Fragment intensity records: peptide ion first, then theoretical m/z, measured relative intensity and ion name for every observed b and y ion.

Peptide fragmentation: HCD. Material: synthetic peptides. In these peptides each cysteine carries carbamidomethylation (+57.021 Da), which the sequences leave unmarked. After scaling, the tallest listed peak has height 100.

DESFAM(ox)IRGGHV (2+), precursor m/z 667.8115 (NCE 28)
* 245.077 -> 56.0 = b2
* 255.145 -> 20.0 = y2
* 332.109 -> 48.0 = b3
* 369.188 -> 14.0 = y4
* 428.727 -> 16.0 = y8(2+)
* 479.177 -> 6.0 = b4
* 502.261 -> 34.0 = y9(2+)
* 525.289 -> 34.0 = y5
* 545.777 -> 100.0 = y10(2+)
* 550.214 -> 14.0 = b5
* 609.272 -> 74.0 = b11(2+)
* 610.298 -> 34.0 = y11(2+)
* 638.373 -> 32.0 = y6
* 697.250 -> 6.0 = b6
* 785.409 -> 36.0 = y7
* 856.446 -> 72.0 = y8
* 966.435 -> 6.0 = b8
* 1003.514 -> 20.0 = y9
* 1080.478 -> 12.0 = b10
* 1090.546 -> 22.0 = y10

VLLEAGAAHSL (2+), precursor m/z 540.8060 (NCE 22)
* 213.160 -> 89.0 = b2
* 219.134 -> 4.0 = y2
* 326.244 -> 26.0 = b3
* 356.193 -> 5.0 = y3
* 378.188 -> 1.0 = y8(2+)
* 427.230 -> 7.0 = y4
* 431.743 -> 2.0 = b9(2+)
* 434.730 -> 50.0 = y9(2+)
* 455.286 -> 19.0 = b4
* 475.259 -> 4.0 = b10(2+)
* 491.272 -> 9.0 = y10(2+)
* 498.267 -> 7.0 = y5
* 526.324 -> 18.0 = b5
* 555.289 -> 50.0 = y6
* 583.345 -> 3.0 = b6
* 626.326 -> 59.0 = y7
* 654.382 -> 3.0 = b7
* 725.419 -> 2.0 = b8
* 755.368 -> 62.0 = y8
* 862.478 -> 3.0 = b9
* 868.452 -> 100.0 = y9
* 981.536 -> 7.0 = y10

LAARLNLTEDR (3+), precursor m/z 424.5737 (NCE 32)
* 175.119 -> 22.0 = y1
* 185.128 -> 5.0 = b2
* 290.146 -> 17.0 = y2
* 412.267 -> 2.0 = b4
* 419.188 -> 8.0 = y3
* 508.778 -> 2.0 = y8(2+)
* 520.236 -> 14.0 = y4
* 544.296 -> 51.0 = y9(2+)
* 579.815 -> 100.0 = y10(2+)
* 633.320 -> 4.0 = y5
* 639.394 -> 12.0 = b6
* 747.363 -> 5.0 = y6
* 752.478 -> 1.0 = b7
* 860.447 -> 6.0 = y7

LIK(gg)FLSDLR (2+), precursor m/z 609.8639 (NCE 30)
* 175.119 -> 7.0 = y1
* 227.175 -> 16.0 = b2
* 288.203 -> 74.0 = y2
* 403.230 -> 5.0 = y3
* 469.313 -> 29.0 = b3
* 490.262 -> 28.0 = y4
* 496.780 -> 68.0 = y7(2+)
* 553.322 -> 27.0 = y8(2+)
* 603.346 -> 39.0 = y5
* 616.382 -> 8.0 = b4
* 729.466 -> 5.0 = b5
* 750.414 -> 100.0 = y6
* 816.498 -> 1.0 = b6
* 931.525 -> 7.0 = b7
* 992.552 -> 99.0 = y7
* 1044.609 -> 1.0 = b8
* 1105.636 -> 4.0 = y8